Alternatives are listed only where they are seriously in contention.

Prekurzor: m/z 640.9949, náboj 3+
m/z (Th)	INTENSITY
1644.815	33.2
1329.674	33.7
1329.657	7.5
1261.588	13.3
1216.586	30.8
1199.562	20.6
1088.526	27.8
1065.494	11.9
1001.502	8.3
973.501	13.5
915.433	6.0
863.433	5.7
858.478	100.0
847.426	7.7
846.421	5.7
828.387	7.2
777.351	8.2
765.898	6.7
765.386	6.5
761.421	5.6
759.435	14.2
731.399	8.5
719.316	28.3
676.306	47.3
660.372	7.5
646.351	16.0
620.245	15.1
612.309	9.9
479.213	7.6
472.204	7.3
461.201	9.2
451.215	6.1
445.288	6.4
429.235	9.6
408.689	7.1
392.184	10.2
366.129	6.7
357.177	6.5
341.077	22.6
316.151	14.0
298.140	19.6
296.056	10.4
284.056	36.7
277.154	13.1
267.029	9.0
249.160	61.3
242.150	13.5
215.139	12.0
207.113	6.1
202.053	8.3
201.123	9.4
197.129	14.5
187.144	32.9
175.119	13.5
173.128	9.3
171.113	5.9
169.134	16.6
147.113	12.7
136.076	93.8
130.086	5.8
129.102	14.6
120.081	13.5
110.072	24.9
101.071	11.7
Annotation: 147.113 is y1 +K, 445.288 is y4 +AAR, 660.372 is y6 +NT, 761.421 is y7 +T, 858.478 is y8 +P, 973.501 is y9 +D, 1088.526 is y10 +D, 1216.586 is y11 +Q, 1329.674 is y12 +L, 765.386 is y14++ +SI, 1644.815 is y15 +D, 277.154 is b2 +LY, 392.184 is b3 +D, 479.213 is b4 +S, 1261.588 is b11, 129.102 is y1-H2O, 130.086 is y1-NH3, 1199.562 is y11-NH3, 461.201 is b4-H2O, 249.160 is a2, 451.215 is a4, 173.128 is internal SI-CO, 201.123 is internal SI, 242.150 is internal LQ, 298.140 is internal DSI-H2O, 316.151 is internal DSI, 357.177 is internal LQD, 366.129 is internal YDS, 429.235 is internal DSIL, 472.204 is internal LQDD, 101.071 is imm Q, 136.076 is imm Y
Possible identities:
#1 LYDSILQDDPTNTAARK	99%
PTMs: none; Formula: C82H133N23O30; Theoretical neutral mass: 1919.9589 Da; Mass error: +2.1 ppm; Cleavages seen: 12 of 16; Precursor neutral mass: 1919.963 Da; Order taken from the database: L1-Y2, N12-T13, A14-R16

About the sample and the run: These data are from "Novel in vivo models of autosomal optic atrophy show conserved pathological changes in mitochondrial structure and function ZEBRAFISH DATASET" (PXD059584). The biological material was derived from Danio rerio. Sample conditions: material: larval heads. The peptides result from digestion with trypsin. The measurements were made on Q Exactive. The software merged each recognised isotope cluster into one peak at charge 1.